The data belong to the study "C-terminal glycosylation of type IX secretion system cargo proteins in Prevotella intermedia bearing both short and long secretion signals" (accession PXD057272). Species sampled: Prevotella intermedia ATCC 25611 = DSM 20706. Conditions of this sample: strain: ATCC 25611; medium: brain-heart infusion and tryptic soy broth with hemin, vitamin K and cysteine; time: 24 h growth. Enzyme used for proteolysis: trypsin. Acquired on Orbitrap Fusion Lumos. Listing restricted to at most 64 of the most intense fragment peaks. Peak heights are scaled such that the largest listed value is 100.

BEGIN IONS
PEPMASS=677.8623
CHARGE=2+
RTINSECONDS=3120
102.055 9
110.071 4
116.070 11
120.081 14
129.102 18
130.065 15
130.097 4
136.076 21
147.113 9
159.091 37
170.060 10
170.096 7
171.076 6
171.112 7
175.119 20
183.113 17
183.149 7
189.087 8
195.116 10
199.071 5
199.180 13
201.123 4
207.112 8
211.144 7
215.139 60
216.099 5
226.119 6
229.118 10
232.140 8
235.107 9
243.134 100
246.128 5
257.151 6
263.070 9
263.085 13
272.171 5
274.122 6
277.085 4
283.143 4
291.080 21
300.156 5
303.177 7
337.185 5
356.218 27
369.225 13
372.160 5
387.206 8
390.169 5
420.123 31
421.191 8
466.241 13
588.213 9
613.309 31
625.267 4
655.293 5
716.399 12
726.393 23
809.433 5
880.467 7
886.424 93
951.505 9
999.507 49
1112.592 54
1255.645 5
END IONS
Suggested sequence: VE(me)LIC(cam)LFYAGR (confidence 0.90)
Modifications: methylation on E2 and carbamidomethylation on C5
Theoretical neutral mass: 1353.7115 Da
Matched intensity: 59%
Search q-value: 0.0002
Order not fixed by the main ion series: none
Fragment assignments: 120.08 [Imm-F] | 136.08 [Imm-Y] | 175.12 [y1] | 207.11 [int YA-CO] | 215.14 [a2] | 232.14 [y2] | 235.11 [int YA] | 243.13 [b2] | 246.13 [int IC(cam)-CO] | 257.15 [int E(me)L] | 274.12 [int IC(cam)] | 303.18 [y3] | 356.22 [b3] | 387.21 [int LIC(cam)] | 421.19 [int C(cam)LF] | 466.24 [y4] | 613.31 [y5] | 726.39 [y6] | 886.42 [y7] | 999.51 [y8] | 1112.59 [y9] | 1255.65 [y10]